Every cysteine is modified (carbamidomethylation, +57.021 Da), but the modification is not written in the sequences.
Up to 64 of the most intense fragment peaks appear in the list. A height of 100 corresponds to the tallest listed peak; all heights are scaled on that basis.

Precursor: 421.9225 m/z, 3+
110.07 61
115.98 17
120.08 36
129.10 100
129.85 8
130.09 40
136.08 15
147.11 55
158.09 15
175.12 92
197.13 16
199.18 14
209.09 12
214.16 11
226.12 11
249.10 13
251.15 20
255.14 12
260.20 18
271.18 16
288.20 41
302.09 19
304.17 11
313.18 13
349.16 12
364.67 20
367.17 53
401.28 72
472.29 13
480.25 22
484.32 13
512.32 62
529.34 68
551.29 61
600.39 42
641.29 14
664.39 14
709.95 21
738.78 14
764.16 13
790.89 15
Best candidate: TQHLALAQLLR 0.99
PTMs: none
Formula: C56H98N18O15
Error: -0.2 ppm
Explained intensity: 54%
Backbone bonds with an ion: 8 of 10
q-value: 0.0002
Protein's organism: Apis mellifera
Order not shown by the fragments: T1-H3
Interpreted peaks: 175.12 [y(1)] | 288.20 [y(2)] | 401.28 [y(3)] | 529.34 [y(4)] | 600.39 [y(5)] | 367.17 [b(3)] | 480.25 [b(4)] | 551.29 [b(5)] | 158.09 [y(1)-NH3] | 271.18 [y(2)-NH3] | 512.32 [y(4)-NH3] | 349.16 [b(3)-H2O] | 251.15 [internal-HL] | 313.18 [internal-LAQ] | 110.07 [immonium H]

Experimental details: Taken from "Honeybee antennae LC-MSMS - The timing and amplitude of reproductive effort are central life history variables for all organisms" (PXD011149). Sample from Apis mellifera. The proteins were cleaved with trypsin. Spectrometer: Q Exactive.